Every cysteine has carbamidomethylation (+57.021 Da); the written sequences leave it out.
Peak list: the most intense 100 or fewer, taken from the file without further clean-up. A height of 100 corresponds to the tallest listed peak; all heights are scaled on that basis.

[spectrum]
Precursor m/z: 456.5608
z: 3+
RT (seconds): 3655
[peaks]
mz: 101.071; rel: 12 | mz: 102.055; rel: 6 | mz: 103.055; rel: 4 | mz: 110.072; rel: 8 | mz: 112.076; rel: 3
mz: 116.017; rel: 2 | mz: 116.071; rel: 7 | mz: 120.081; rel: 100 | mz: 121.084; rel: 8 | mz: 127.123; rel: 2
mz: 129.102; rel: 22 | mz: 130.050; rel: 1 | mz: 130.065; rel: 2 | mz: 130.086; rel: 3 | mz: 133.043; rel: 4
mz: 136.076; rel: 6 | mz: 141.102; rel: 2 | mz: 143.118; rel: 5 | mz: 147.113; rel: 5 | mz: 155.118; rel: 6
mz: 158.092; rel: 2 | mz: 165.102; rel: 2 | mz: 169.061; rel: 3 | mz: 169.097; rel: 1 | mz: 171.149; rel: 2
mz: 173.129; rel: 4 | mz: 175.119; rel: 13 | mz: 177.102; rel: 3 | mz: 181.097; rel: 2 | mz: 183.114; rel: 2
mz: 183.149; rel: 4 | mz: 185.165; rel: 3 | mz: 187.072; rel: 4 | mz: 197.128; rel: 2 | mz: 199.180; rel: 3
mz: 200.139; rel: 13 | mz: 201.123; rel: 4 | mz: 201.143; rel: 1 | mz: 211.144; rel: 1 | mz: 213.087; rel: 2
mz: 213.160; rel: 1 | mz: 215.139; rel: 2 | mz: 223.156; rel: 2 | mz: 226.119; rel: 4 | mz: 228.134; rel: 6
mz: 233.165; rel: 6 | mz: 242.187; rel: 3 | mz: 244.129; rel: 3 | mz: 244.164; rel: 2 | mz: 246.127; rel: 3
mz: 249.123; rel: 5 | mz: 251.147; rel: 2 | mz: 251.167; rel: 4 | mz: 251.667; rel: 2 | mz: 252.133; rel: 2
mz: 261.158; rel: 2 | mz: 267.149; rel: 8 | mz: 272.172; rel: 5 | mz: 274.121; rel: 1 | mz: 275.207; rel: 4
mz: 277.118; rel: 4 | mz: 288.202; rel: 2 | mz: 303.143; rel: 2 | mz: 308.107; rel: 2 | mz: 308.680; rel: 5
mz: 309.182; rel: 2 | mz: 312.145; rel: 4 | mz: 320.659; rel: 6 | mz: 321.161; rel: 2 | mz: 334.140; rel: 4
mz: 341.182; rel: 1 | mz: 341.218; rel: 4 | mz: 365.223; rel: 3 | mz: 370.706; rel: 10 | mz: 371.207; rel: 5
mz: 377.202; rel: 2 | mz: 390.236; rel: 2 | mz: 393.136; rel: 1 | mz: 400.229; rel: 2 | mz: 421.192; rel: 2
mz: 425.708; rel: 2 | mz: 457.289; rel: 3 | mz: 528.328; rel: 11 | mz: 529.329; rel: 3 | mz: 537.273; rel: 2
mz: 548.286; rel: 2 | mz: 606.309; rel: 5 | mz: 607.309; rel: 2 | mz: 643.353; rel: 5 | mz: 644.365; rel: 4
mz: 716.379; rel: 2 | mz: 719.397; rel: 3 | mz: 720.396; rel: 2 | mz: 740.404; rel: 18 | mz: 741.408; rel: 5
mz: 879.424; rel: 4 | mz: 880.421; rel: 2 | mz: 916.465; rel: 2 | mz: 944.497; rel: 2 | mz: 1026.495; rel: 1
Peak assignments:
101.071,imm(Q)
102.055,imm(E)
120.081,imm(F)
121.084,imm(F) 13C
158.092,y1-NH3
175.119,y1
267.149,a2
272.172,y2
334.140,FEG internal
341.182,PDK internal
370.706,y6(2+)
371.207,y6(2+) 13C
400.229,y3
528.328,y4
529.329,y4 13C
537.273,y9(2+)
643.353,y5
740.404,y6
741.408,y6 13C
944.497,y8
Interpretation: FFEGFPDKQPR [high]
Mods: none; Chemical formula: C65H90N16O17; Mass error: -4.7 ppm; Intensity explained: 46%; Bonds covered: 8 of 10; Source protein: Protein S100-A4 (S100A4, P26447); Location: 89-99; Protein's organism: Homo sapiens; Stretches of unproven order: G4-F5

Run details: Taxon: Homo sapiens. Sample conditions: material: peripheral blood mononuclear cells; treatment: inflammatory stimulation plus dexamethasone; extract: cytoplasmic proteins. The fragments were produced by HCD.